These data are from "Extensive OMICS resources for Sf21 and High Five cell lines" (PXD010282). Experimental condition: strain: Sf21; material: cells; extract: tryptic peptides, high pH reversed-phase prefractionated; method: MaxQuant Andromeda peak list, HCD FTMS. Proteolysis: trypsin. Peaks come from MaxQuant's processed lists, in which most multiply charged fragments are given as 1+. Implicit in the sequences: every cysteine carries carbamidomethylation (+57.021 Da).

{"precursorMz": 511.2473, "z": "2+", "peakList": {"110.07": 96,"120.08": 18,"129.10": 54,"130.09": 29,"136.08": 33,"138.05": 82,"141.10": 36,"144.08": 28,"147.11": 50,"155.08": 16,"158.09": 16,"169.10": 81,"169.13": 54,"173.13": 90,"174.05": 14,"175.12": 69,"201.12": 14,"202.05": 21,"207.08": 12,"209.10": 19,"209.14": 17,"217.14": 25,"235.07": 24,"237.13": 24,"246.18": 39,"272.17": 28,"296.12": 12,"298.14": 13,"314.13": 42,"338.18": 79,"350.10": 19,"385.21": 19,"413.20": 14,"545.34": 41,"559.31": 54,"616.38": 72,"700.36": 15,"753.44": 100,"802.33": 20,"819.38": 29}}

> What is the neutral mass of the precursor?
Subtract 1.00728 from the m/z and multiply the result by 2: 1020.480 Da.

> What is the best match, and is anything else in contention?
M[Oxidation]SDLPTDVK (prob. 99%)

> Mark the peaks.
  559.31 y5
  129.10 y1-H2O
  147.11 y1
  246.18 y2
  130.09 y1-NH3
  235.07 b2
  385.21 y7-H2O++
  350.10 b3
  207.08 a2

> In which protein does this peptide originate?
Phosphopantothenoylcysteine decarboxylase (LOC118268828, A0A2H1WRW2, Spodoptera frugiperda), residues 57 to 65.

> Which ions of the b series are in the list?
b2 and b3.